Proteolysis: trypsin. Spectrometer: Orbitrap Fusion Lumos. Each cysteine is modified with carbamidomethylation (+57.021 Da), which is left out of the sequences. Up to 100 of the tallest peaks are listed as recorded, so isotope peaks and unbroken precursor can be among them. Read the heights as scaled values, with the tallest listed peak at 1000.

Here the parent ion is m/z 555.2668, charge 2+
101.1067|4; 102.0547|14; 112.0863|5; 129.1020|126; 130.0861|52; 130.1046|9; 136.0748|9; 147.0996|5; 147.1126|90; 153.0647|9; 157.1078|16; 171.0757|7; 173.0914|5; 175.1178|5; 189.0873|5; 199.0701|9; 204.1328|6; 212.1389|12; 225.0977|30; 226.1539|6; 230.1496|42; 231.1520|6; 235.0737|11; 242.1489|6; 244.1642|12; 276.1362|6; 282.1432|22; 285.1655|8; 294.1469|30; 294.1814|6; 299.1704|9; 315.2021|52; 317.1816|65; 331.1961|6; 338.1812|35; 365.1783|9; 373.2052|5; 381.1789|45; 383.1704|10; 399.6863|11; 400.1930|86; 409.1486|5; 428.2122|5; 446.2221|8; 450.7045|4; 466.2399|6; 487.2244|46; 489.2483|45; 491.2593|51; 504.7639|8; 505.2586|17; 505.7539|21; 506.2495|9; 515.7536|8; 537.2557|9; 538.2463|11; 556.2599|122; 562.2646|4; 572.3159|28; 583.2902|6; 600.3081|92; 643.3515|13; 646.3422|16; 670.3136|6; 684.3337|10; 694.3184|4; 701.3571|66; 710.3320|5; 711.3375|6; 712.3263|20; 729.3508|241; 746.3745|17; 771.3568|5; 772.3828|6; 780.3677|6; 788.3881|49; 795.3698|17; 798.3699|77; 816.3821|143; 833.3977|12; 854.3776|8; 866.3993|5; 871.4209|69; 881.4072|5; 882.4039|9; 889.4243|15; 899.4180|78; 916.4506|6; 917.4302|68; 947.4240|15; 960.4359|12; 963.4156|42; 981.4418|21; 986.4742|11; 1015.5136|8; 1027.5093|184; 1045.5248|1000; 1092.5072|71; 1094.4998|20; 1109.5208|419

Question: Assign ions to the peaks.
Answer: imm. K at 101.1067; imm. E at 102.0547; imm. R-NH3 at 112.0863; y_1-H2O at 129.1020; y_1-NH3 at 130.0861; y_1-H2O isotope at 130.1046; y_1 at 147.1126; y_2-CH4SO at 230.1496; y_2-CH4SO isotope at 231.1520; y_2-H2O at 276.1362; b_2 at 285.1655; y_2 at 294.1469; y_3-CH4SO at 317.1816; b_6++ at 365.1783; y_3 at 381.1789; b_3-NH3 at 383.1704; b_7-H2O++ at 399.6863; b_3 at 400.1930; y_4-CH4SO at 446.2221; b_4 at 487.2244; a_5 at 572.3159; b_5 at 600.3081; y_6-CH4SO at 646.3422; a_6 at 701.3571; y_6 at 710.3320; b_6-H2O at 711.3375; b_6-NH3 at 712.3263; b_6 at 729.3508; a_7 at 788.3881; b_7-H2O at 798.3699; b_7 at 816.3821; y_8-CH4SO at 889.4243; b_8-CH4SO at 899.4180; b_8 at 963.4156; parent at 1109.5208

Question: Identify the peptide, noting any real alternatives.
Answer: RQDSLESM(ox)K
P(correct): 0.99

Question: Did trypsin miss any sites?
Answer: Yes: after R1 (1 in all).

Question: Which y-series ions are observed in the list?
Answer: y1, y2, y3 and y6.

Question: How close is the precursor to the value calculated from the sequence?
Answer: The calculated value is m/z 555.2664, and the resulting error is +0.7 ppm.

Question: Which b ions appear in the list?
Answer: b2, b3, b4, b5, b6, b7 and b8.